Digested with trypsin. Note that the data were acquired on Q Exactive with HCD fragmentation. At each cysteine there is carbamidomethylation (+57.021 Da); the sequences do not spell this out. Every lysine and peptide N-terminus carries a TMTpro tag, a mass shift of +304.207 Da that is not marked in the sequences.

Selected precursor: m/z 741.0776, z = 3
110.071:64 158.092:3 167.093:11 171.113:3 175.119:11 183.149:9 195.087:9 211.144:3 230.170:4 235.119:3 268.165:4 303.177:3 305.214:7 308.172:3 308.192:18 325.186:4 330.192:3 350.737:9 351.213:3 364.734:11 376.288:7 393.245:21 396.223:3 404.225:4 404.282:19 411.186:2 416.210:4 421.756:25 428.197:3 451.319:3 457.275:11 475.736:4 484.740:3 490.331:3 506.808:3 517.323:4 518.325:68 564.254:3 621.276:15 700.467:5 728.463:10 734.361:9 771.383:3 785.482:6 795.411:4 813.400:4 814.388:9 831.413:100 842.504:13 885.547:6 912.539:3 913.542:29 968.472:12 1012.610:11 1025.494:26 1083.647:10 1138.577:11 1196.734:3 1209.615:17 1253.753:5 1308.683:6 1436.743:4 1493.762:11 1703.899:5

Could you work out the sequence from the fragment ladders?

The 3+ precursor ion, m/z 741.0776, has neutral mass 2220.211 Da.

y ladder as read from the C-terminus, with water plus a proton (19.018) as the base:
y1 175.119: +156.101 = R
y 303.177: +128.058 = possibly Q, or A + G
y 404.225: +101.048 = T
y 564.254: +160.029 = C(+57.02)
y 621.276: +57.022 = G
y 734.361: +113.085 = L/I
y 831.413: +97.052 = P
y 968.472: +137.059 = H
y 1025.494: +57.022 = G
y 1138.577: +113.083 = L/I
y 1209.615: +71.038 = A
y 1308.683: +99.068 = V
y 1436.743: +128.060 = possibly Q, or A + G
y 1493.762: +57.019 = G
y 1703.899: +210.137 = possibly L/I + P
MH+ - last y ion: 517.32 = possibly G + R, or N + V, after taking off the terminal +304.21

b-ion ladder, read starting at the N-terminus, from a single proton (1.007):
b1 404.282: +403.275 = V with the terminal +304.21
b2 518.325: +114.043 = N
b4 728.463: +210.138 = possibly L/I + P
b5 785.482: +57.019 = G
b6 842.504: +57.022 = G
b7 913.542: +71.038 = A
b8 1012.610: +99.068 = V
b9 1083.647: +71.037 = A
b10 1196.734: +113.087 = L/I
b11 1253.753: +57.019 = G

From these steps alone: VN[210.138]GGAVALGHPLGCT[128.058]R. L = Leu or Ile.

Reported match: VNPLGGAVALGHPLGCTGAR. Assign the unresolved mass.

210.138 Da is PL, whose residues add up to 210.137.
128.058 Da is GA, whose residues add up to 128.059.
Whole peptide: calculated 2220.212 Da, measured 2220.211.

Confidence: 99%
Peak labels: 110.071 imm H, 158.092 y1-NH3, 167.093 int GH-CO, 171.113 int LG, 175.119 y1, 183.149 int PL-CO, 195.087 int GH, 211.144 int PL, 235.119 int HP, 268.165 int PLG, 303.177 y3, 305.214 tag ion, 308.172 int LGH, 325.186 int NPL, 376.288 a1, 396.223 int PLGGA, 404.225 y4, 404.282 b1, 416.210 y8++, 428.197 int PLGC, 475.736 y9-H2O++, 484.740 y9++, 490.331 a2, 518.325 b2, 564.254 y5, 621.276 y6, 700.467 a4, 728.463 b4, 734.361 y7, 785.482 b5, 795.411 y17-NH3++, 813.400 y8-H2O, 814.388 y8-NH3, 831.413 y8, 842.504 b6, 885.547 a7, 913.542 b7, 968.472 y9, 1012.610 b8, 1025.494 y10, 1083.647 b9, 1138.577 y11, 1196.734 b10, 1209.615 y12, 1253.753 b11, 1308.683 y13, 1436.743 y15, 1493.762 y16, 1703.899 y18